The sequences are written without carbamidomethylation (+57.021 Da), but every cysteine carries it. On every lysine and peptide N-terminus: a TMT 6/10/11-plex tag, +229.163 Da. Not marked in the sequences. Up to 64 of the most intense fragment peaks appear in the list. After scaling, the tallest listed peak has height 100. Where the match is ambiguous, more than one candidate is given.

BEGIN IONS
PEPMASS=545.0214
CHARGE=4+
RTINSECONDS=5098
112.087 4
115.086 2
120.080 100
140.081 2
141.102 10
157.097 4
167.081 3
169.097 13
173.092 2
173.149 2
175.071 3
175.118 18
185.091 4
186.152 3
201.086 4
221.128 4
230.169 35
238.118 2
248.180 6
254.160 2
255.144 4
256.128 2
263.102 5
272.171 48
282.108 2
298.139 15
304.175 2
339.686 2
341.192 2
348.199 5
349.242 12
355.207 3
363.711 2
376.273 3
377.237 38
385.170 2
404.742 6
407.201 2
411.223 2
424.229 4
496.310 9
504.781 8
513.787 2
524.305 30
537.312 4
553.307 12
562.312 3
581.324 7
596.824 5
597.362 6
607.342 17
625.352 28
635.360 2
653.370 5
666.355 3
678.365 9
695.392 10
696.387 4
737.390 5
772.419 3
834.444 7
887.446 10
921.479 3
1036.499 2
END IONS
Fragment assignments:
mz,ion
175.12,y1 +R
272.17,y2 +P
377.24,b1 +F
524.31,b2 +F
625.35,b3 +T
772.42,b4 +F
887.45,b5 +D
254.16,y2-H2O
255.14,y2-NH3
355.21,y3-H3PO4
695.39,y6-H3PO4
348.20,y6-H3PO4++
404.74,y7-H3PO4++
504.78,y9-H3PO4++
553.31,y10-H3PO4++
596.82,y11-H3PO4++
607.34,b3-H2O
349.24,a1
496.31,a2
597.36,a3
141.10,int PA-CO
157.10,int SP-CO
167.08,int SP-H2O
169.10,int PA
173.09,int AE-CO
185.09,int SP
201.09,int AE
238.12,int SPA-H2O
256.13,int SPA
263.10,int FD
298.14,int PAE
341.19,int PSR
385.17,int SPAE
411.22,int PAEL
112.09,R-NH3 immonium
120.08,F immonium
230.17,whole tag
Assignment: FFTFDSPAELPSRT(ph)PR (confidence 95%)
PTMs: phosphorylation on T14 | Elemental formula: C94[13C]4H147N23[15N]O30P | Calculated monoisotopic mass: 2176.0557 Da | Intensity explained: 83% | Cleavages seen: 7 of 15 | Protein match: Torsin-4A (TOR4A, Q9NXH8) | Position in protein: 76-91 | Protein's organism: Homo sapiens | Order not shown by the fragments: S6-T14

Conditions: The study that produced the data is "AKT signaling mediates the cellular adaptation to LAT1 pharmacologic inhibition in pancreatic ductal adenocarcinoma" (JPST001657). The sample under study is from Homo sapiens. Digestion protease: trypsin. Acquisition instrument: Q Exactive.